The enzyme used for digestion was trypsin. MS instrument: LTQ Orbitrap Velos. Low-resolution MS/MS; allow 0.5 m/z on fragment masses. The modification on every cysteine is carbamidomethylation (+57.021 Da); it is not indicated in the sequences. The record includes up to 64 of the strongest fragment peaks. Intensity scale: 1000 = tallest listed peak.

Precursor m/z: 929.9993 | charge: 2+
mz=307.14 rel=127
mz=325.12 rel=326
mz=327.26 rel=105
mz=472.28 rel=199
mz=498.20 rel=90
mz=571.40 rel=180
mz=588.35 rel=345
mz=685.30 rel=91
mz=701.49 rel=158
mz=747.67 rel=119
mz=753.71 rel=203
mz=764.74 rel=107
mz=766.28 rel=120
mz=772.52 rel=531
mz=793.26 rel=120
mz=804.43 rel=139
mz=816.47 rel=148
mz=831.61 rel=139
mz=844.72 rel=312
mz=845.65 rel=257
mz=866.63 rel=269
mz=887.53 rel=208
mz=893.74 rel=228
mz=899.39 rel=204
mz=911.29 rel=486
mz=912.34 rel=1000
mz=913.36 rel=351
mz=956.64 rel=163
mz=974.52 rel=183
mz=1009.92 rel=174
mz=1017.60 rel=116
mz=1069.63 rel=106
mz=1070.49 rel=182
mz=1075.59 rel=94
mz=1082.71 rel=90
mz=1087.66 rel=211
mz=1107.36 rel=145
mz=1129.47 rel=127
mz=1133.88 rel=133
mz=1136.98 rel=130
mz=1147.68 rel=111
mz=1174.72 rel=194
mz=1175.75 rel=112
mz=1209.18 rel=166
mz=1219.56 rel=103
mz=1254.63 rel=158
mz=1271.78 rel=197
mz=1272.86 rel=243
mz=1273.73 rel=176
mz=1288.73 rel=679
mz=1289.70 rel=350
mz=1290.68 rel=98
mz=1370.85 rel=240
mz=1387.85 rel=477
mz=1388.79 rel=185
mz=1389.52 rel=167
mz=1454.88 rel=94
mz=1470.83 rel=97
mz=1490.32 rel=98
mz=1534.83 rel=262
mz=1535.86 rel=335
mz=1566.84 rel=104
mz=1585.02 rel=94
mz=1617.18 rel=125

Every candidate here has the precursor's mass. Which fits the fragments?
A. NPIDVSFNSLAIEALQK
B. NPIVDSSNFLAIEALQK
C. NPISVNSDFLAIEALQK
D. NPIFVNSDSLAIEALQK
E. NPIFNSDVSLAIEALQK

D, peptide NPIFVNSDSLAIEALQK.

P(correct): 99%
Ion assignments: y5 = 588.35, y6 = 701.49, y7 = 772.52, y10 = 1087.66, y11 = 1174.72, y12 = 1288.73, y13 = 1387.85, y14 = 1534.83, b3 = 325.12, b4 = 472.28, b5 = 571.40, b6 = 685.30, b8 = 887.53, b9 = 974.52, b12 = 1271.78, b15 = 1585.02, b3-H2O = 307.14, b12-NH3 = 1254.63, b15-H2O = 1566.84, b10-H2O or y10-H2O = 1069.63, y11 13C = 1175.75, y12 13C = 1289.70, y13 13C = 1388.79